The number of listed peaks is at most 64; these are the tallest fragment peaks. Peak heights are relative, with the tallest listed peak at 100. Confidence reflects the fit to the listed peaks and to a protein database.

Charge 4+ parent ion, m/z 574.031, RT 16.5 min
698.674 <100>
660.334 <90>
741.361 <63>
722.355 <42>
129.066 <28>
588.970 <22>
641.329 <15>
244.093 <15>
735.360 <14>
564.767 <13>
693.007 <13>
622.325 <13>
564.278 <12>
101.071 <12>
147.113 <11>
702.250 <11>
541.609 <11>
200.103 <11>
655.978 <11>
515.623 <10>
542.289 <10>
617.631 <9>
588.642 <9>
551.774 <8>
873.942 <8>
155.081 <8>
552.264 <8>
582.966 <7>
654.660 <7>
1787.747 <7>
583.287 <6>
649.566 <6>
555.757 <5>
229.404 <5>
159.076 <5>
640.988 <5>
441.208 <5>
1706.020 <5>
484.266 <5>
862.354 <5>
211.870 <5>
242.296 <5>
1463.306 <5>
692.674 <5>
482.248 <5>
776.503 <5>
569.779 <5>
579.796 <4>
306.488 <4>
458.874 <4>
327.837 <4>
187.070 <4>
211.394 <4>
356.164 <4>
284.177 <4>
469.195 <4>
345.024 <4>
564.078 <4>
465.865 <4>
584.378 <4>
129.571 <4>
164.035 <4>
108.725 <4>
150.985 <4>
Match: AGADGGTPTDRYNSYNRPRPK
Posterior probability: 90%
Not ruled out: none
Modified residues: none | Explained intensity: 58% | Cleavages seen: 9 of 20 | From protein: Zinc finger CCCH domain-containing protein 4 (ZC3H4, Q9UPT8) | Protein positions: 1204-1224 | Organism: Homo sapiens | Precursor neutral mass: 2292.095 Da | Residues the ladder does not order: P8-D10, R11-P20
Interpreted peaks: a2 101.07; b2 129.07; y1 147.11; int(GT) 159.08; int(AD) 187.07; b3 200.10; int(GAD) 244.09; y11+++ 484.27; precursor-NH3++++ 569.78; y14+++ 588.64; y15+++ 622.33; y16+++ 641.33; y17+++ 660.33; y18+++ 698.67; y19+++ 722.36; y20+++ 741.36; y14-NH3++ 873.94

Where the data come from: The sample is from Homo sapiens. Enzyme used for proteolysis: trypsin. For these spectra the fragmentation method was HCD.